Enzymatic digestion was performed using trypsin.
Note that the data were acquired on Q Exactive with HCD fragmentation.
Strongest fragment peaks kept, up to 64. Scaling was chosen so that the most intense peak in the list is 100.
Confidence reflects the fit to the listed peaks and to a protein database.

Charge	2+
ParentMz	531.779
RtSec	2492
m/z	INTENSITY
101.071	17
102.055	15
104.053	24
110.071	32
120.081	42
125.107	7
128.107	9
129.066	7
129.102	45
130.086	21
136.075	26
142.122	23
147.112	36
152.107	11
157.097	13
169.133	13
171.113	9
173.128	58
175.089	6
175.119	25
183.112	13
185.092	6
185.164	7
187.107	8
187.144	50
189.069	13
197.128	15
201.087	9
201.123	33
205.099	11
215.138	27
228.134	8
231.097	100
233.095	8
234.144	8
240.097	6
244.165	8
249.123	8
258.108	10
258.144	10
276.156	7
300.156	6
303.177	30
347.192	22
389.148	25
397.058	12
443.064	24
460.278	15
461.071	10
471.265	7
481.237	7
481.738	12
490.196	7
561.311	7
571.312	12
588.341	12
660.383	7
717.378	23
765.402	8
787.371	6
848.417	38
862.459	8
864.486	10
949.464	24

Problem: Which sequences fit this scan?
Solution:
- LTMEQIAEK [99%]

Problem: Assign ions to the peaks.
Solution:
immonium Q 101.071
immonium E 102.055
immonium M 104.053
y1-H2O 129.102
y1-NH3 130.086
y1 147.112
a2 187.144
b2-H2O 197.128
b2 215.138
y2-H2O 258.144
y2 276.156
y3 347.192
MEQ internal 389.148
y4 460.278
TMEQ internal 490.196
y5-NH3 571.312
y5 588.341
y6 717.378
y7 848.417
y8 949.464

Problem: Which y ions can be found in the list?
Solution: y1, y2, y3, y4, y5, y6, y7 and y8.

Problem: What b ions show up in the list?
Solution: b2.

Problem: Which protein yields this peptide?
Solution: DNA-directed RNA polymerase II subunit RPB1 (Polr2A, P04052), residues 1218 to 1226; it is shared, with other genes numbering 2.